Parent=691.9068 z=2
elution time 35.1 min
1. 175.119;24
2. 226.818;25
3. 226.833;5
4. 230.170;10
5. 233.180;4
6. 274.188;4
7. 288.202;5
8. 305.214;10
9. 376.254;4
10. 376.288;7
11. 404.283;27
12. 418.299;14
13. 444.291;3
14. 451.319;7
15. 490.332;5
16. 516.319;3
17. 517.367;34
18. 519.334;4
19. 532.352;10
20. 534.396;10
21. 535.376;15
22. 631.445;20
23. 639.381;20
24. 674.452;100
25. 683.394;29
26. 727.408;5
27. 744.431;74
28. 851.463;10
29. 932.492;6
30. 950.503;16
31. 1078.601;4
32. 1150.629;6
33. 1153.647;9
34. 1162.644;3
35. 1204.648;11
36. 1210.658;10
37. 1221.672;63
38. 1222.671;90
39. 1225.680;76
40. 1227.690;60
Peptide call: [TMTpro]-ARPDGMK[TMTpro], 80%; other, 20%
Fragment annotation: [(305.214, "cleaved tag"), (376.254, "b1"), (451.319, "y1"), (532.352, "b2"), (639.381, "y3"), (683.394, "precursor-NH3++"), (727.408, "b4-NH3"), (744.431, "b4"), (851.463, "y5"), (932.492, "b6")]

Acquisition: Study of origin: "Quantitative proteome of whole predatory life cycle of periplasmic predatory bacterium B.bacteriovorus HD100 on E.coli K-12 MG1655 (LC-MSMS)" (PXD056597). The origin of the sample is Bdellovibrio bacteriovorus HD100. Recorded for this sample: strain: HD100 and K-12 MG1655; material: cell pellet; genotype: wild type; medium: Ca/HEPES buffer. Proteins were subjected to digestion with trypsin. Instrument for these spectra: Orbitrap Fusion Lumos.